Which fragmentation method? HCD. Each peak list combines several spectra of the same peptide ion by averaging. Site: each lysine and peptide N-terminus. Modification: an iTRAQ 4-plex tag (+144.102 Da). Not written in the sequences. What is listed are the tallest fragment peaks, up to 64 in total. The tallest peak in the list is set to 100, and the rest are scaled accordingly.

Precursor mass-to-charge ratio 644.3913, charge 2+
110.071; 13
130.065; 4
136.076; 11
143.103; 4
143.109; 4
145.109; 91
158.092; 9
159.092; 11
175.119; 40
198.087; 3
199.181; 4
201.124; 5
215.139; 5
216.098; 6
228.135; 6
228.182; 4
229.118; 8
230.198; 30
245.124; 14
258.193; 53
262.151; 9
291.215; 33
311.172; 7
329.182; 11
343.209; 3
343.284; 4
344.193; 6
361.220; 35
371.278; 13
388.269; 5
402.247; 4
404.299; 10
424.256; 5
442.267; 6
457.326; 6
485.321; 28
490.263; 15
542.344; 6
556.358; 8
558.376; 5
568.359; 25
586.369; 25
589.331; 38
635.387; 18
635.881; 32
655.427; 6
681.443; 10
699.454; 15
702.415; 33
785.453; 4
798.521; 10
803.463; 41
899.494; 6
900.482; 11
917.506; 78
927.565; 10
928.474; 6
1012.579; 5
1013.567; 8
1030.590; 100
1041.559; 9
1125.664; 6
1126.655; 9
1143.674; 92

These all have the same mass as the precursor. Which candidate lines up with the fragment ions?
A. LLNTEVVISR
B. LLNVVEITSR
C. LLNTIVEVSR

C. Number of matched b and y ions: 11 for A, 9 for B and 16 for C.

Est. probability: 0.99
Marked peaks:
145.109: intact tag
158.092: y1-NH3
175.119: y1
198.087: NT-H2O internal
201.124: VE-CO internal
215.139: TI internal
216.098: NT internal
228.135: LN internal
229.118: VE internal
230.198: a1
245.124: y2-NH3
258.193: b1
262.151: y2
311.172: LNT-H2O internal
329.182: LNT internal
343.209: y3-H2O
343.284: a2
344.193: y3-NH3
361.220: y3
371.278: b2
442.267: LNTI internal
457.326: a3
485.321: b3
490.263: y4
558.376: a4
568.359: b4-H2O
586.369: b4
589.331: y5
635.387: prec-H2O 2+
635.881: prec-NH3 2+
681.443: b5-H2O
699.454: b5
702.415: y6
785.453: y7-H2O
798.521: b6
803.463: y7
899.494: y8-H2O
900.482: y8-NH3
917.506: y8
927.565: b7
1012.579: y9-H2O
1013.567: y9-NH3
1030.590: y9